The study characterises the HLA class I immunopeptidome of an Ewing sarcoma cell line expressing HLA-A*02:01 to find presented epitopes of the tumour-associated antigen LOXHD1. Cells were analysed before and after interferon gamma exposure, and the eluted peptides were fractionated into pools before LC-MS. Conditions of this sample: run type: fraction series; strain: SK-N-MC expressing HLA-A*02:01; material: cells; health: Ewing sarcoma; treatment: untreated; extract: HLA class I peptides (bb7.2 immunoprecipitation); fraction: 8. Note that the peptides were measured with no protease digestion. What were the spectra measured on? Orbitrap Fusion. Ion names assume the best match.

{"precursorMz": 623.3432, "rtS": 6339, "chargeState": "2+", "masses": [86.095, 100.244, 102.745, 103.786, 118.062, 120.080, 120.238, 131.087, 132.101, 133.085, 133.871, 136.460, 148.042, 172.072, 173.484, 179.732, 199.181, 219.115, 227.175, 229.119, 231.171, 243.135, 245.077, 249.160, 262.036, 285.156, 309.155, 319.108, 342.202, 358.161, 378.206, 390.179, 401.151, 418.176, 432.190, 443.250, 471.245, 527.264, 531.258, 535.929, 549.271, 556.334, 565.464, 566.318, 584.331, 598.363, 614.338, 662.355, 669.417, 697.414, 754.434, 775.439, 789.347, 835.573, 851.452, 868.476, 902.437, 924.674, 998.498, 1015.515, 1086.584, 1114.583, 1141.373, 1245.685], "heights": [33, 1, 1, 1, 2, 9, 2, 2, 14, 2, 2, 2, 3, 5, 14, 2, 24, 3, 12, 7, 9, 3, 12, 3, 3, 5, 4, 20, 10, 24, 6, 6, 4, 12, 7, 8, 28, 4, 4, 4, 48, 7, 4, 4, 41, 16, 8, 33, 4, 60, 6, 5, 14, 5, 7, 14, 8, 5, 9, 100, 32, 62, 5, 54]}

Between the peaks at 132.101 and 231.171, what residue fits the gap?
Measured gap 99.070 versus residue mass 99.068: a match to valine (V).

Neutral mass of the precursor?
1244.672 Da, obtained as 2 × (m/z − 1.00728).

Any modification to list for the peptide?
Yes. Reportable: oxidation on M9.

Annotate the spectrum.
immonium L/I	86.095
y1	132.101
int(GN)	172.072
a2	199.181
b2	227.175
int(LD)	229.119
y2	231.171
int(EL)	243.135
int(DE)	245.077
int(LGN)	285.156
int(GNM[+15.9949])	319.108
b3	342.202
int(LDE)	358.161
y3	378.206
int(GNM[+15.9949]V)	418.176
int(LGNM[+15.9949])	432.190
a4	443.250
b4	471.245
y5	549.271
a5	556.334
b5-H2O	566.318
b5	584.331
p-H2O^2+	614.338
y6	662.355
a6	669.417
b6	697.414
b7	754.434
y7	775.439
b8-NH3	851.452
b8	868.476
b9	1015.515
a10	1086.584
b10	1114.583
p	1245.685

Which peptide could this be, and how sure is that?
ILDELLGNM[+15.9949]VL (0.99)